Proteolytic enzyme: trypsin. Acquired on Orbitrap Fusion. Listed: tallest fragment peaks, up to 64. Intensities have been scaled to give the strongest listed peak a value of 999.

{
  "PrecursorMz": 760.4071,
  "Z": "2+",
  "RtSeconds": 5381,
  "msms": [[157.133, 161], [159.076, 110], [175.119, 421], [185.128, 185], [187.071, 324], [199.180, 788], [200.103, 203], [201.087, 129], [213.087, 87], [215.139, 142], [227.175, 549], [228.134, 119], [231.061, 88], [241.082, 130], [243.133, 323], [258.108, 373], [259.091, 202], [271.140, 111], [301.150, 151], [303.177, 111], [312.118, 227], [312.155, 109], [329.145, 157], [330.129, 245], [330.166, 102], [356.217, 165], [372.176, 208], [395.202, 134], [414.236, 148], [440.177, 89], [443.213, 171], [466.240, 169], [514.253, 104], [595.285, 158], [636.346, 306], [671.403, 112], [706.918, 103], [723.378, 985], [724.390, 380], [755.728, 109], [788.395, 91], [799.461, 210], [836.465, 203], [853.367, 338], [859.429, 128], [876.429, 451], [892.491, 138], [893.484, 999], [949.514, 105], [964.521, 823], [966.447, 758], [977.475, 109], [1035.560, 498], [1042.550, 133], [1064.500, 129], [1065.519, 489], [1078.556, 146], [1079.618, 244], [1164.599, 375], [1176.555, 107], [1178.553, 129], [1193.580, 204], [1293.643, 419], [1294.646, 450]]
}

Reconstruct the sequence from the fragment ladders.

The neutral mass of the precursor (m/z 760.4071, 2+) is 1518.800 Da.

y ladder, starting at 19.018 for water plus a proton, read from the C-terminus:
y1 175.119: +156.101 = R
y2 303.177: +128.058 = Q
y3 466.240: +163.063 = Y
y5 636.346: +170.106 = maybe A + V, or G + L/I; order not shown
y6 723.378: +87.032 = S
y7 836.465: +113.087 = L/I
y8 893.484: +57.019 = G
y9 964.521: +71.037 = A
y10 1035.560: +71.039 = A
y11 1164.599: +129.039 = E
y12 1293.643: +129.044 = E
What remains between the final y ion and the whole peptide (MH+)? 226.16 = a gap consistent with L/I + L/I

The b ions, taken from the N-terminus, build up from a proton (1.007):
b2 227.175: +226.168 = a gap consistent with L/I + L/I
b3 356.217: +129.042 = E

From these steps alone: [226.168 Da]EEAAGLS[170.106 Da]YQR. L stands for leucine or isoleucine, which have the same mass.

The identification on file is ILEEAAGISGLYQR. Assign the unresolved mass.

Gap 226.168 -> IL (226.168)
Gap 170.106 -> GL (170.106)
Peptide mass: 1518.804 Da (calculated).

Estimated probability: 0.99
Annotated peaks:
893.484	y8
723.378	y6
964.521	y9
199.180	a2
227.175	b2
1035.560	y10
1294.646	y12 13C
175.119	y1
1293.643	y12
1164.599	y11
243.133	internal-LE
636.346	y5
330.129	internal-EEA
312.118	internal-EEA-H2O
372.176	internal-LEE
200.103	internal-AAG
836.465	y7
259.091	internal-EE
443.213	internal-LEEA
466.240	y3
356.217	b3
329.145	internal-EAAG
215.139	internal-LE-CO
241.082	internal-EE-H2O
201.087	internal-EA
303.177	y2